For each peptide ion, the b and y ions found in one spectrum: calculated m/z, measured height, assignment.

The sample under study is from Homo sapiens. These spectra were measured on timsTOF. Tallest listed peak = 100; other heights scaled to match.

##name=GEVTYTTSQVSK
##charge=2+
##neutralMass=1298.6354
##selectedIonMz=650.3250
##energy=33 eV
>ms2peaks
- 234.145,55 (y2)
- 286.140,21 (b3)
- 333.213,26 (y3)
- 387.187,34 (b4)
- 461.272,67 (y4)
- 548.304,32 (y5)
- 550.251,33 (b5)
- 649.352,61 (y6)
- 651.298,17 (b6)
- 750.399,90 (y7)
- 913.463,100 (y8)
- 967.437,36 (b9)
- 1014.510,21 (y9)
- 1066.505,30 (b10)
- 1113.579,29 (y10)
END

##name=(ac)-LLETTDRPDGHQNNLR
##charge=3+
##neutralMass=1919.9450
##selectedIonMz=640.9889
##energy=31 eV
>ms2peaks
- 391.207,61 (y6 2+)
- 419.718,50 (y7 2+)
- 542.269,54 (b9 2+)
- 600.324,70 (b5)
- 603.808,40 (y10 2+)
- 644.347,39 (y5)
- 661.321,91 (y11 2+)
- 703.339,30 (b12 2+)
- 711.845,52 (y12 2+)
- 762.369,100 (y13 2+)
- 826.890,81 (y14 2+)
- 883.432,23 (y15 2+)
- 1050.508,16 (y9)
- 1083.532,26 (b9)
- 1140.553,21 (b10)
END

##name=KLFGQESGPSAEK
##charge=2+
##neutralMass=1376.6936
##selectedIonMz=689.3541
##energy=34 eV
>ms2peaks
- 347.193,80 (y3)
- 389.255,49 (b3)
- 434.225,76 (y4)
- 446.276,77 (b4)
- 531.277,100 (y5)
- 574.335,93 (b5)
- 588.299,51 (y6)
- 675.331,74 (y7)
- 703.377,96 (b6)
- 790.409,32 (b7)
- 804.373,69 (y8)
- 847.431,26 (b8)
- 989.453,56 (y10)
- 1031.516,35 (b10)
- 1102.553,47 (b11)
- 1136.522,100 (y11)
- 1231.595,47 (b12)
- 1249.606,52 (y12)
END

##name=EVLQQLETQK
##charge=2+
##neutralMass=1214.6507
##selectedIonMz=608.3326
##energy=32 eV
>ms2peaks
- 229.118,51 (b2)
- 275.171,20 (y2)
- 376.219,31 (y3)
- 470.261,63 (b4)
- 505.262,32 (y4)
- 598.320,26 (b5)
- 618.346,46 (y5)
- 711.404,28 (b6)
- 746.404,100 (y6)
- 840.446,14 (b7)
- 874.463,31 (y7)
- 987.547,36 (y8)
END

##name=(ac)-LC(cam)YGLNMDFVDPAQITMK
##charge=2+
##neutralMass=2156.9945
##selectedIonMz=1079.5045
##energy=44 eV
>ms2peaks
- 278.153,42 (y2)
- 316.133,85 (b2)
- 379.201,66 (y3)
- 479.196,78 (b3)
- 492.285,41 (y4)
- 536.217,100 (b4)
- 620.344,32 (y5)
- 649.301,30 (b5)
- 691.381,81 (y6)
- 763.344,80 (b6)
- 788.433,81 (y7)
- 894.385,42 (b7)
- 903.460,33 (y8)
- 1002.529,20 (y9)
- 1009.412,66 (b8)
- 1149.597,38 (y10)
- 1156.480,34 (b9)
- 1255.549,98 (b10)
- 1264.624,72 (y11)
- 1395.665,70 (y12)
- 1509.708,28 (y13)
END

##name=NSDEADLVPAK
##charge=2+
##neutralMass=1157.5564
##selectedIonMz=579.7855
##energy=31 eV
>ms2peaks
- 315.203,72 (y3)
- 317.109,50 (b3)
- 414.271,39 (y4)
- 446.152,23 (b4)
- 517.189,16 (b5)
- 527.355,26 (y5)
- 632.216,41 (b6)
- 642.382,26 (y6)
- 713.419,100 (y7)
- 745.300,24 (b7)
- 842.462,38 (y8)
- 844.368,22 (b8)
- 957.489,40 (y9)
- 1044.521,10 (y10)
END

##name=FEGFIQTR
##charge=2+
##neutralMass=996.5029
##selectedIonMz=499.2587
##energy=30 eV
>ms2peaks
- 276.167,15 (y2)
- 277.118,8 (b2)
- 334.140,13 (b3)
- 404.225,9 (y3)
- 481.208,6 (b4)
- 517.309,51 (y4)
- 594.292,6 (b5)
- 664.378,18 (y5)
- 721.399,100 (y6)
- 823.398,5 (b7)
- 850.442,19 (y7)
END

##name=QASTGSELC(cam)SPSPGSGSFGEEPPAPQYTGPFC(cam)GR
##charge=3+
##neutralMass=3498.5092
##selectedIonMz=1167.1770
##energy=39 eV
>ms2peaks
- 388.183,88 (b4)
- 445.204,36 (b5)
- 532.236,46 (b6)
- 591.772,73 (y10 2+)
- 636.292,52 (y5)
- 661.279,59 (b7)
- 693.314,22 (y6)
- 724.343,60 (y13 2+)
- 774.363,62 (b8)
- 788.864,71 (y14 2+)
- 794.361,45 (y7)
- 881.896,55 (y16 2+)
- 934.393,100 (b9)
- 957.425,57 (y8)
- 1021.425,52 (b10)
- 1070.973,60 (y20 2+)
- 1148.010,52 (y22 2+)
- 1182.536,78 (y10)
- 1191.526,36 (y23 2+)
- 1205.510,25 (b12)
- 1350.626,35 (y12)
- 1363.584,55 (y26 2+)
- 1447.679,41 (y13)
- 1576.721,29 (y14)
END

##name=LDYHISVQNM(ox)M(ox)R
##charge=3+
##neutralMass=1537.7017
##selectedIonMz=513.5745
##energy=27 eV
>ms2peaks
- 449.199,100 (y7 2+)
- 469.190,86 (y3)
- 505.742,80 (y8 2+)
- 529.241,54 (b4)
- 583.233,62 (y4)
- 642.325,69 (b5)
- 655.803,91 (y10 2+)
- 711.291,45 (y5)
- 713.316,92 (y11 2+)
- 729.357,74 (b6)
- 810.360,72 (y6)
- 828.425,72 (b7)
- 897.392,62 (y7)
- 1010.476,32 (y8)
END